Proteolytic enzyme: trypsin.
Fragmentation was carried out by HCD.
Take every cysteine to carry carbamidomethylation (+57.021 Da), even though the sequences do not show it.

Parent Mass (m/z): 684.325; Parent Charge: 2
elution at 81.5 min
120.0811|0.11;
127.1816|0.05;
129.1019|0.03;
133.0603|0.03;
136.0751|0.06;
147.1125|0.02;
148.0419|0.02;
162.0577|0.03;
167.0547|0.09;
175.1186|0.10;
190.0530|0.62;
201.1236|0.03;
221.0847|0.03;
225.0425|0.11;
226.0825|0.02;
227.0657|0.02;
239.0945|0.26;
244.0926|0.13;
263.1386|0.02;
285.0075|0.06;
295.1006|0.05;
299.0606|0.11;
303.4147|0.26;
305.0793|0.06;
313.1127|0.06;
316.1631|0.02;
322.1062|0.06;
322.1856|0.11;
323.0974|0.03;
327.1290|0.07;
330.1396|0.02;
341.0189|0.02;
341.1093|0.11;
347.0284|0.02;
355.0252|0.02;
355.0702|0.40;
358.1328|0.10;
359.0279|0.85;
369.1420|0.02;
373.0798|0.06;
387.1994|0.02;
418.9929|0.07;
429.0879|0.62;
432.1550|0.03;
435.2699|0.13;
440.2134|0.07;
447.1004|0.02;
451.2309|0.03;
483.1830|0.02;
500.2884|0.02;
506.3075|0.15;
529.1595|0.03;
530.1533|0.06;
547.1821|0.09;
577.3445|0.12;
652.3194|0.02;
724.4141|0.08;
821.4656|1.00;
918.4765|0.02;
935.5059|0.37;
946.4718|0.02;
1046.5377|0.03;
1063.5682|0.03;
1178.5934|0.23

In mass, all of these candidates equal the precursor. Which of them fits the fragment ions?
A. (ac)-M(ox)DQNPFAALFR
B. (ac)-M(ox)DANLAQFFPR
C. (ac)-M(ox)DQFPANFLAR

Answer: A, (ac)-M(ox)DQNPFAALFR. Matches among the b and y ions: 13 for A, 5 for B and 7 for C.

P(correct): 0.99
Assignments:
175.1186: y1
322.1856: y2
435.2699: y3
506.3075: y4
577.3445: y5
724.4141: y6
821.4656: y7
935.5059: y8
1063.5682: y9
1178.5934: y10
190.0530: b1
305.0793: b2
547.1821: b4
918.4765: y8-17
1046.5377: y9-17
369.1420: b3-64
483.1830: b4-64
530.1533: b4-17
162.0577: a1
652.3194: parent-64^2
244.0926: DQ internal
316.1631: PFA internal
358.1328: DQN internal
387.1994: PFAA internal
500.2884: PFAAL internal
120.0811: immonium F